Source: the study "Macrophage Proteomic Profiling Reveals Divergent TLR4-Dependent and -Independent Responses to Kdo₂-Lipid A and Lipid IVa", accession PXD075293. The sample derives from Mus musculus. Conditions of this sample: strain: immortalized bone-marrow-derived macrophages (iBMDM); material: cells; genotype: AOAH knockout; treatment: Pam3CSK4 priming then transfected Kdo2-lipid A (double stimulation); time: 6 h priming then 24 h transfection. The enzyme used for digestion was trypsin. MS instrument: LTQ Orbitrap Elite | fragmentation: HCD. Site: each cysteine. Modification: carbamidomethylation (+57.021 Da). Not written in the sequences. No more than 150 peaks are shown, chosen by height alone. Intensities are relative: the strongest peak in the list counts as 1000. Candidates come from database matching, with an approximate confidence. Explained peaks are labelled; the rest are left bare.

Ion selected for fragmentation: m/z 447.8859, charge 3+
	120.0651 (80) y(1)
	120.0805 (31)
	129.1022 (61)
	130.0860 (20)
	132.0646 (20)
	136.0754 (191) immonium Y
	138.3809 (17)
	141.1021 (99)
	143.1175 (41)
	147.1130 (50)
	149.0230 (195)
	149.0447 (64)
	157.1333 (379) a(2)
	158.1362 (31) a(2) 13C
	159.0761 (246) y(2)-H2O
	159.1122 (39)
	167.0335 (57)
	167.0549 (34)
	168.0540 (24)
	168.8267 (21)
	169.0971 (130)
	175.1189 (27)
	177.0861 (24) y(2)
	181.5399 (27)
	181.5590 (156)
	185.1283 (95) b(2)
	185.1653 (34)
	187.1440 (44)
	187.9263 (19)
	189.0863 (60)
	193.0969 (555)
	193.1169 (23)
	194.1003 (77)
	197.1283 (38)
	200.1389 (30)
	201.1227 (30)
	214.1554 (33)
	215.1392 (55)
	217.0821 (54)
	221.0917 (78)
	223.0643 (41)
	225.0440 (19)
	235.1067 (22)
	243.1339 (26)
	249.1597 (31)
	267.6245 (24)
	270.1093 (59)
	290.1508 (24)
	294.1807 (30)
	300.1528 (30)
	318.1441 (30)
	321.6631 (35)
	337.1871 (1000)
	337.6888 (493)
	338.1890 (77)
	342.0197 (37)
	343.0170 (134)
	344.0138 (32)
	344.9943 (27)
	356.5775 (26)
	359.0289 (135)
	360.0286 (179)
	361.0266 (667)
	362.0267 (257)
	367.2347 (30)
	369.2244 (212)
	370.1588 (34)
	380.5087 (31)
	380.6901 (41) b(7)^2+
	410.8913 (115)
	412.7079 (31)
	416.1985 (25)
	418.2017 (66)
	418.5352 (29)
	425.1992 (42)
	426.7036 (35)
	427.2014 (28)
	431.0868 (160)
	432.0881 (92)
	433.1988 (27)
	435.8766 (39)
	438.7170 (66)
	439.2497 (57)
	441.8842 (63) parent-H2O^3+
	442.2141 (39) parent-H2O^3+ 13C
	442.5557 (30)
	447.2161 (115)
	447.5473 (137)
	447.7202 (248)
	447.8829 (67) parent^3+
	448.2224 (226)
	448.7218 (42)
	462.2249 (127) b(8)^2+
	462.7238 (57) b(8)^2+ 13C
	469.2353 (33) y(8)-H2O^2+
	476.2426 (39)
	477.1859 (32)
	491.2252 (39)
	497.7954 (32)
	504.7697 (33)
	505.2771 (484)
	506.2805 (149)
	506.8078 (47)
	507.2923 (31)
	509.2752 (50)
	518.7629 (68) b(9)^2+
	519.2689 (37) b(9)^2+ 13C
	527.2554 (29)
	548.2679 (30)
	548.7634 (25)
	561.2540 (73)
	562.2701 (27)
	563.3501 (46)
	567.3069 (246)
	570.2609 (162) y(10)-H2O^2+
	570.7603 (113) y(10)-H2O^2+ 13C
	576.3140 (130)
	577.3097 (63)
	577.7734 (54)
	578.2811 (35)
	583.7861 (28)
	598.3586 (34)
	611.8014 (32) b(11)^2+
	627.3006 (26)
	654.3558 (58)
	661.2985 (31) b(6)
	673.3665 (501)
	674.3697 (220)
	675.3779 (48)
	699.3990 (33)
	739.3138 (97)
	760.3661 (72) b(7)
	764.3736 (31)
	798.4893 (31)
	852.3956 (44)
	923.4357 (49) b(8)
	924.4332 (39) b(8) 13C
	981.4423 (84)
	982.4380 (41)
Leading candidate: ALSDHHVYLEGT - about even, 45%
Measured neutral mass: 1340.636 Da